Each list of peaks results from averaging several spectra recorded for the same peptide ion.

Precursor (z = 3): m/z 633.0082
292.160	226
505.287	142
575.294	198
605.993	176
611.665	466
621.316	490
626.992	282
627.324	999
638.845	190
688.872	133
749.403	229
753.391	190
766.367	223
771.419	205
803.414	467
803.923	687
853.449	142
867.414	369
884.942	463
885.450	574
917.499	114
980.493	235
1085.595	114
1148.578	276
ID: KYTEVKPALTNM(+15.99)VSATK
Match confidence: very high
Calculated monoisotopic mass: 1896.0026 Da; Matched intensity: 87%; Bonds covered: 8 of 16
Fragment ions:
505.287: y5
766.367: y7 +NM(+15.99)
867.414: y8 +T
980.493: y9 +L
1148.578: y11 +PA
638.845: y12++ +K
803.414: y15++ +TEV
884.942: y16++ +Y
292.160: b2 +KY
621.316: b5 +TEV
749.403: b6 +K
917.499: b8 +PA
771.419: y15-CH4SO++
611.665: prec-CH4SO+++
626.992: prec-H2O+++
627.324: prec-NH3+++
803.923: y15++ iso1
885.450: y16++ iso1

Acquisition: Sampled organism(s): Zea mays. Fragmentation was carried out by CID.